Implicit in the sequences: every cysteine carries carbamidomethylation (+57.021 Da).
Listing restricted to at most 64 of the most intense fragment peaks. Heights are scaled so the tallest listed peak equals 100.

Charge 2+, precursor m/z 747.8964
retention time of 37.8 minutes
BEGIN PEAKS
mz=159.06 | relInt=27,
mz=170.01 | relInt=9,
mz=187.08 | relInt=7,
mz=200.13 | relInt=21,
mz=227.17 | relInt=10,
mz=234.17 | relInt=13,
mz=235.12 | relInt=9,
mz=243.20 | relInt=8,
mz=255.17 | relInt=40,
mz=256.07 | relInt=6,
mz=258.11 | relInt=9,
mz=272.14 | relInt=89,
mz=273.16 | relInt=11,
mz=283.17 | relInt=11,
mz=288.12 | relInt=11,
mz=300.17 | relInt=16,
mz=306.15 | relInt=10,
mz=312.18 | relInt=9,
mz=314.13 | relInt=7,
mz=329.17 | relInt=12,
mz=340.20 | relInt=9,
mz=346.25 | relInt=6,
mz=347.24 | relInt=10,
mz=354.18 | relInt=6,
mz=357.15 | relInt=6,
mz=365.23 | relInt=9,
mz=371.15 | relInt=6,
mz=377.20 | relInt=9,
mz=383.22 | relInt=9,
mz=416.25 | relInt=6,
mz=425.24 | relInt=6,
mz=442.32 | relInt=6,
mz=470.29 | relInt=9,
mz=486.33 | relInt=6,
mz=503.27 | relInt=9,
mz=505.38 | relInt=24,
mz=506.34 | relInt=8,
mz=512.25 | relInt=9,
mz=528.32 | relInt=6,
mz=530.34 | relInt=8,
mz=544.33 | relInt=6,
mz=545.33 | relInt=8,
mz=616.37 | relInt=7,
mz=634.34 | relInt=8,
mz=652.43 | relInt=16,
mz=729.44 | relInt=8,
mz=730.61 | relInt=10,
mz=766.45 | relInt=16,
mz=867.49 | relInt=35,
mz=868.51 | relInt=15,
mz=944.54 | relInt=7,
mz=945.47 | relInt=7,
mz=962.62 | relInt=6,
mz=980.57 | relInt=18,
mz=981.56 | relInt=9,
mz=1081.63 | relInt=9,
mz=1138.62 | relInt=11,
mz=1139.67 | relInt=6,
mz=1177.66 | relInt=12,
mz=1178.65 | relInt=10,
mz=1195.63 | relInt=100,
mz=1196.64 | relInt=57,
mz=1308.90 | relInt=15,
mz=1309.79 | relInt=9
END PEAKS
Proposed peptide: WLGGTLTNFGTISK
Probability correct: 90%
Other contenders: none
Monoisotopic mass: 1493.7878 Da; Share of listed intensity explained: 58%; Observed mass: 1493.778 Da; Residues whose order the peaks leave open: W1-L2, G10-T11, S13-K14
Identified fragments: 234.17 [y2], 272.14 [a2], 283.17 [b2-NH3], 300.17 [b2], 329.17 [a3 or y3-H2O], 340.20 [b3-NH3], 347.24 [y3], 357.15 [b3], 425.24 [y8-H2O^2], 505.38 [y5], 506.34 [y5 isotope], 634.34 [y6-H2O], 652.43 [y6], 729.44 [b7], 766.45 [y7], 867.49 [y8], 868.51 [y8 isotope], 980.57 [y9], 981.56 [y9 isotope], 1081.63 [y10], 1138.62 [y11], 1139.67 [y11 isotope], 1177.66 [y12-H2O], 1195.63 [y12], 1196.64 [y12 isotope]

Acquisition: Recorded for this sample: organism: enrichment culture (Acetobacterium wieringae and Comamonas sp.); material: cells; medium: H2/bicarbonate minimal medium; treatment: isoprene; time: 10 days. The enzyme used for digestion was trypsin. Spectra from Orbitrap Fusion Lumos, fragmentation method HCD. Expect fragment mass errors of up to 0.5 m/z.